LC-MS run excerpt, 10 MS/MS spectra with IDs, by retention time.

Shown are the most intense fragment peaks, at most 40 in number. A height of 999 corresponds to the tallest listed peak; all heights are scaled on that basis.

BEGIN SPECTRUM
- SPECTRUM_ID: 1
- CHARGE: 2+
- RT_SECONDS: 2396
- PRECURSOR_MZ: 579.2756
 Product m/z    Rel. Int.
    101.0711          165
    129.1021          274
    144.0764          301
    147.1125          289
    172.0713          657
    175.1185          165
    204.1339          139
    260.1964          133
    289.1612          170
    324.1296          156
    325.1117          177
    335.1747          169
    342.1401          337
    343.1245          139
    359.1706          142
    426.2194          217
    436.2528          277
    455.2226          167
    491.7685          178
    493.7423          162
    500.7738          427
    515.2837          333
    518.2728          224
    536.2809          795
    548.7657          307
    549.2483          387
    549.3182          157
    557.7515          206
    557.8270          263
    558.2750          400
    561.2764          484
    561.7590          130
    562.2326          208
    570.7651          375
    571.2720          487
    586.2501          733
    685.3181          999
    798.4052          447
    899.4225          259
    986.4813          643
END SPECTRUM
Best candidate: [Carbamyl]-QSTIVC[Carbamidomethyl]HNR
Reliability: 99%
Lower-ranked matches: none found
Modifications: carbamylation on the N-terminus and carbamidomethylation on C6
Peak assignments:
ion	m/z
y1	175.1185
y2	289.1612
y3	426.2194
y4	586.2501
y5	685.3181
y6	798.4052
y8	986.4813
y8 2+	493.7423
b1	172.0713
b3-H2O	342.1401
b3-NH3	343.1245
b4-H2O	455.2226
a1	144.0764
parent-NH3 2+	570.7651
immonium Q	101.0711
parent-NH3 2+ isotope	571.2720

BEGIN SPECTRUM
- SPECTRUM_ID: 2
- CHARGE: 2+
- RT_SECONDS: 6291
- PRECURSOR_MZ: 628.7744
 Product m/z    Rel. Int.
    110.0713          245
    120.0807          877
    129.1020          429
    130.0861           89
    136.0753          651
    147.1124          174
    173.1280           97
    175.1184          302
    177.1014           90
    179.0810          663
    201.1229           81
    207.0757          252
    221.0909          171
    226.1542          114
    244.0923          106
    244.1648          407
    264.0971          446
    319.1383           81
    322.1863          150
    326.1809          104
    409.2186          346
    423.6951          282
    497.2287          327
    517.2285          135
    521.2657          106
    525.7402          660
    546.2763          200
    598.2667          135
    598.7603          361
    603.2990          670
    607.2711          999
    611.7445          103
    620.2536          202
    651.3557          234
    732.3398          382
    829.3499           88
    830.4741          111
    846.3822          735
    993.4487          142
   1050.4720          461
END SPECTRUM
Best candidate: [Carbamyl]-YGFNEGHSFR
Reliability: 99%
Lower-ranked matches: none found
Modifications: carbamylation on the N-terminus
Peak assignments:
ion	m/z
y1	175.1184
y2	322.1863
y3	409.2186
y4	546.2763
y5	603.2990
y6	732.3398
y7	846.3822
y7 2+	423.6951
y8	993.4487
y8 2+	497.2287
y9	1050.4720
y9 2+	525.7402
b1	207.0757
b2	264.0971
y7-NH3	829.3499
y9-NH3 2+	517.2285
a1	179.0810
internal-NE	244.0923
internal-GFN	319.1383
immonium H	110.0713
immonium F	120.0807
immonium Y	136.0753

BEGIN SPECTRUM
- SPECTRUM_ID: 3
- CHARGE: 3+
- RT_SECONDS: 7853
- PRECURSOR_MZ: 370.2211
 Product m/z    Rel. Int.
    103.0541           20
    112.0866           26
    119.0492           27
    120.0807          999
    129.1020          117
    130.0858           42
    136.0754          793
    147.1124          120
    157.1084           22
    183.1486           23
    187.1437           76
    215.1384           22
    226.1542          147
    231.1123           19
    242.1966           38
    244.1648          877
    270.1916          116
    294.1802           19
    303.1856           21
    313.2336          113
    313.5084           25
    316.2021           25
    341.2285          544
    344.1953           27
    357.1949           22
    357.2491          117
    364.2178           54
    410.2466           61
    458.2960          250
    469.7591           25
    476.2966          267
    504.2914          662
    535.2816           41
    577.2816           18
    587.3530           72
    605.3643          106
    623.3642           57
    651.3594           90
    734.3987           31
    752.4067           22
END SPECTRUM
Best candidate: RIAYFTLPK
Reliability: 99%
Lower-ranked matches: none found
Modifications: none
Peak assignments:
ion	m/z
y1	147.1124
y2	244.1648
y3	357.2491
y4	458.2960
y5	605.3643
y5 2+	303.1856
b2	270.1916
b3	341.2285
b4	504.2914
b5	651.3594
b6	752.4067
y1-H2O	129.1020
y1-NH3	130.0858
y2-H2O	226.1542
y5-H2O	587.3530
y5-H2O 2+	294.1802
b6-H2O	734.3987
a2	242.1966
a3	313.2336
a4	476.2966
a5	623.3642
parent-H2O 3+	364.2178
internal-TL-CO	187.1437
internal-TL	215.1384
immonium R-NH3	112.0866
immonium F	120.0807
immonium Y	136.0754

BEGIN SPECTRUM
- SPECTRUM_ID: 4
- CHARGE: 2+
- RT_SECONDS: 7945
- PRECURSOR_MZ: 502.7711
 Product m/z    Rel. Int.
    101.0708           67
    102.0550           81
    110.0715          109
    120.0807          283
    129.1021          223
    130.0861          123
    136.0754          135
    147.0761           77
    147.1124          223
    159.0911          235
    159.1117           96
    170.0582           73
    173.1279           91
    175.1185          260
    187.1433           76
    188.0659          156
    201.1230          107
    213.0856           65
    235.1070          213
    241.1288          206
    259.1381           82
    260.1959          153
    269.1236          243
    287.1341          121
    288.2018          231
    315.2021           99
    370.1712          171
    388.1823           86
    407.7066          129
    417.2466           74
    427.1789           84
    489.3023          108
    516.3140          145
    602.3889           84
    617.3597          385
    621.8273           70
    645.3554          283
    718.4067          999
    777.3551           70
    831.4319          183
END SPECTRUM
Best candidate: [Carbamyl]-GSVTLSEIR
Reliability: 99%
Lower-ranked matches: none found
Modifications: carbamylation on the N-terminus
Peak assignments:
ion	m/z
y1	175.1185
y2	288.2018
y3	417.2466
y5	617.3597
y6	718.4067
b2	188.0659
b3	287.1341
b4	388.1823
b2-H2O	170.0582
b3-H2O	269.1236
b4-H2O	370.1712
a3	259.1381
internal-VT-CO	173.1279
internal-VT	201.1230
immonium E	102.0550

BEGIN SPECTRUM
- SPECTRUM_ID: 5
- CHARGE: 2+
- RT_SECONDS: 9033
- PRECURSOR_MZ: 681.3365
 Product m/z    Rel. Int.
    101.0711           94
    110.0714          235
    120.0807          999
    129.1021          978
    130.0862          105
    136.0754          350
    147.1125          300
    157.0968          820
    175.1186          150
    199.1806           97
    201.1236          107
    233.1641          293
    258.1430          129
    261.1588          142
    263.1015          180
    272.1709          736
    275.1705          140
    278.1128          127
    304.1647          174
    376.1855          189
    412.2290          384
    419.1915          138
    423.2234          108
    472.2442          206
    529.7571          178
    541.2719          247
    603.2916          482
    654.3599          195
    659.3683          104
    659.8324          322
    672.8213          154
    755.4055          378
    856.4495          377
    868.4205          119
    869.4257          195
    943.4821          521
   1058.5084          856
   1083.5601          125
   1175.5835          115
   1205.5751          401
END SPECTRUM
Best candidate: [Carbamyl]-LFDSTTLEHQK
Reliability: 99%
Lower-ranked matches: none found
Modifications: carbamylation on the N-terminus
Peak assignments:
ion	m/z
y1	147.1125
y2	275.1705
y3	412.2290
y4	541.2719
y5	654.3599
y6	755.4055
y7	856.4495
y8	943.4821
y8 2+	472.2442
y9	1058.5084
y9 2+	529.7571
y10	1205.5751
y10 2+	603.2916
b1	157.0968
b2	304.1647
b3	419.1915
y1-NH3	130.0862
y2-NH3	258.1430
a1	129.1021
parent-NH3 2+	672.8213
internal-FD	263.1015
immonium Q	101.0711
immonium H	110.0714
immonium F	120.0807

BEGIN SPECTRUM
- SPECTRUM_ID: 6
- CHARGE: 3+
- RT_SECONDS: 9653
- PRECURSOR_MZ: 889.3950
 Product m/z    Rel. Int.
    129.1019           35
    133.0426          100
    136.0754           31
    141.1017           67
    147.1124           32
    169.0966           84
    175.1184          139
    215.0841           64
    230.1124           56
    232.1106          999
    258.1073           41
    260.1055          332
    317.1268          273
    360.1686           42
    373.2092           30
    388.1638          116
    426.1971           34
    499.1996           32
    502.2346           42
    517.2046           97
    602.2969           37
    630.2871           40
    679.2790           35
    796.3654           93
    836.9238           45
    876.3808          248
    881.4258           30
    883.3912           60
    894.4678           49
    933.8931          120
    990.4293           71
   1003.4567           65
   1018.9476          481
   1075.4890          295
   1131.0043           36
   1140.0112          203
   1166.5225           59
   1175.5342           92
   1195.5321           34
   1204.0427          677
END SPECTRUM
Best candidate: C[Carbamidomethyl]VGAELGLDC[Carbamidomethyl]PGRDYPNIC[Carbamidomethyl]AGTDR
Reliability: 99%
Lower-ranked matches: none found
Modifications: carbamidomethylation on C1, carbamidomethylation on C10 and carbamidomethylation on C19
Peak assignments:
ion	m/z
y1	175.1184
y6	679.2790
y9	1003.4567
y9 2+	502.2346
y10	1166.5225
y14 2+	796.3654
y15 2+	876.3808
y16 2+	933.8931
y17 2+	990.4293
y18 2+	1018.9476
y19 2+	1075.4890
y20 2+	1140.0112
y21 2+	1175.5342
y22 2+	1204.0427
b2	260.1055
b3	317.1268
b4	388.1638
b5	517.2046
b6	630.2871
y20-H2O 2+	1131.0043
y22-NH3 2+	1195.5321
b5-H2O	499.1996
a1	133.0426
a2	232.1106
a4	360.1686
a6	602.2969
parent-H2O 3+	883.3912
internal-AGT	230.1124
internal-GAE	258.1073
immonium Y	136.0754

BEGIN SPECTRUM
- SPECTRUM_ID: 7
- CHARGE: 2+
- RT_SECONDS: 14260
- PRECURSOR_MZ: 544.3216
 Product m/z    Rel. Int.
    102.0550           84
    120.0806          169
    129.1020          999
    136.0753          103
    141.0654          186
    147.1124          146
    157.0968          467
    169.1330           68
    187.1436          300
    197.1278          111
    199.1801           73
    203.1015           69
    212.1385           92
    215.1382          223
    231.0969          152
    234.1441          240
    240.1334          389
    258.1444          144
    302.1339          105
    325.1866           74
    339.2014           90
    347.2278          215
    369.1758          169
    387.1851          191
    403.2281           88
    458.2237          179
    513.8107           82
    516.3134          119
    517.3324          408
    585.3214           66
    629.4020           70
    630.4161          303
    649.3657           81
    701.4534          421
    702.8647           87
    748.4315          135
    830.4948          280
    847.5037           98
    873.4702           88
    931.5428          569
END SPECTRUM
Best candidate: [Carbamyl]-ITEAIGIISK
Reliability: 99%
Lower-ranked matches: none found
Modifications: carbamylation on the N-terminus
Peak assignments:
ion	m/z
y1	147.1124
y2	234.1441
y3	347.2278
y5	517.3324
y6	630.4161
y7	701.4534
y8	830.4948
y9	931.5428
b1	157.0968
b2	258.1444
b3	387.1851
b4	458.2237
b2-H2O	240.1334
b3-H2O	369.1758
a1	129.1020
internal-TE-CO	203.1015
internal-TE	231.0969
internal-TEA	302.1339
immonium E	102.0550

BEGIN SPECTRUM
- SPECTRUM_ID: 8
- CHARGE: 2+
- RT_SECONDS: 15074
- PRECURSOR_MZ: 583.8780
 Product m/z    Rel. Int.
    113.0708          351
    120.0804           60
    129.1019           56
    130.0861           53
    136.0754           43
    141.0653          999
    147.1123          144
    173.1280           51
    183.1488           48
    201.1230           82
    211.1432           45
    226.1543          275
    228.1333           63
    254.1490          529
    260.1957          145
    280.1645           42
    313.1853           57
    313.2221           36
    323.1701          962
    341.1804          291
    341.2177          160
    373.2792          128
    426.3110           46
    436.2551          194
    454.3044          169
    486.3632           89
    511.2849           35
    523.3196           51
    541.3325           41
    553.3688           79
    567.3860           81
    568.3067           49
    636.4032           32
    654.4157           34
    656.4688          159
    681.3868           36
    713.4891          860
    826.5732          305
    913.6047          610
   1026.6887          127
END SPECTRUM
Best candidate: [Carbamyl]-PLSIGGIIILK
Reliability: 99%
Lower-ranked matches: none found
Modifications: carbamylation on the N-terminus
Peak assignments:
ion	m/z
y1	147.1123
y2	260.1957
y3	373.2792
y4	486.3632
y6	656.4688
y7	713.4891
y8	826.5732
y9	913.6047
y10	1026.6887
b1	141.0653
b2	254.1490
b3	341.1804
b5	511.2849
b6	568.3067
b7	681.3868
y1-H2O	129.1019
y1-NH3	130.0861
b3-H2O	323.1701
b4-H2O	436.2551
a1	113.0708
a2	226.1543
a3	313.1853
internal-LS-CO	173.1280
internal-LS	201.1230
internal-IGG	228.1333
internal-IGGI	341.2177

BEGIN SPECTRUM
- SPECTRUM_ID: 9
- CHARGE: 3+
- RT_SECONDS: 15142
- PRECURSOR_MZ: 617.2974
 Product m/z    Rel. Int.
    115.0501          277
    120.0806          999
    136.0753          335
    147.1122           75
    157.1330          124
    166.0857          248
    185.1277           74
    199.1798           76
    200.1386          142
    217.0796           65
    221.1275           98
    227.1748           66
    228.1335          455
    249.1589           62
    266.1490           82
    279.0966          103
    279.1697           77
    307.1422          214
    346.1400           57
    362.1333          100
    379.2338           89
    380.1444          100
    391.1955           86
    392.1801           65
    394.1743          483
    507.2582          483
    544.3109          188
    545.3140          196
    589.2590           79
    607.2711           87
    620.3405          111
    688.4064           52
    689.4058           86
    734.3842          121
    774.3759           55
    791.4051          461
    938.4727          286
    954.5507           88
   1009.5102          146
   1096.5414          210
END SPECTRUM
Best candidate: [Carbamyl]-ALYDTFSAFGNILSC[Carbamidomethyl]K
Reliability: 99%
Lower-ranked matches: none found
Modifications: carbamylation on the N-terminus and carbamidomethylation on C15
Peak assignments:
ion	m/z
y1	147.1122
y2	307.1422
y3	394.1743
y4	507.2582
y5	620.3405
y6	734.3842
y7	791.4051
y8	938.4727
y9	1009.5102
y10	1096.5414
b1	115.0501
b2	228.1335
b3	391.1955
b5	607.2711
y7-NH3	774.3759
b5-H2O	589.2590
a2	200.1386
internal-IL-CO	199.1798
internal-DT	217.0796
internal-IL	227.1748
internal-YD	279.0966
internal-YDT-H2O	362.1333
internal-YDT	380.1444
internal-LYD	392.1801
immonium F	120.0806
immonium Y	136.0753

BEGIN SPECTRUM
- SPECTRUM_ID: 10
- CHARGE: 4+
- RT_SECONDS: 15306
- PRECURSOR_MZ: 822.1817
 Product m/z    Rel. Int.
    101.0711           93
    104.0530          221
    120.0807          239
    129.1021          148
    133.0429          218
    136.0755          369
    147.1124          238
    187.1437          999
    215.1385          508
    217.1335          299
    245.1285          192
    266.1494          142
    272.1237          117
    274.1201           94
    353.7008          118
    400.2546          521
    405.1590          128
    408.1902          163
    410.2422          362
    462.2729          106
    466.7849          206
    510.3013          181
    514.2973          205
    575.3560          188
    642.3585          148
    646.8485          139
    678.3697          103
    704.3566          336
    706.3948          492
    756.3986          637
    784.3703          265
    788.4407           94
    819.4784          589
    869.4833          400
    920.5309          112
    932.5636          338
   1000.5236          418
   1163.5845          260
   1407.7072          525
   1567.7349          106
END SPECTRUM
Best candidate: TLPPAPVLMLLSTDGVLC[Carbamidomethyl]PFYMINQNPGVK
Reliability: 90%
Lower-ranked matches: none found
Modifications: carbamidomethylation on C18
Peak assignments:
ion	m/z
y1	147.1124
y4	400.2546
y5	514.2973
y6	642.3585
y7	756.3986
y8	869.4833
y9	1000.5236
y10	1163.5845
y12	1407.7072
y12 2+	704.3566
y13	1567.7349
y13 2+	784.3703
b2	215.1385
b9	920.5309
y1-H2O	129.1021
b5-H2O	462.2729
a2	187.1437
internal-PF-CO	217.1335
internal-PF	245.1285
internal-PPA	266.1494
internal-DGV	272.1237
internal-LC[Carbamidomethyl]	274.1201
internal-C[Carbamidomethyl]PF	405.1590
internal-PFY	408.1902
internal-PPAPVL	575.3560
immonium Q	101.0711
immonium M	104.0530
immonium F	120.0807
immonium C(cam)	133.0429
immonium Y	136.0755

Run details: Sample organism: Homo sapiens. Conditions of this sample: material: cell line; strain: 59M. The digesting enzyme was trypsin. Method used for fragmentation: HCD.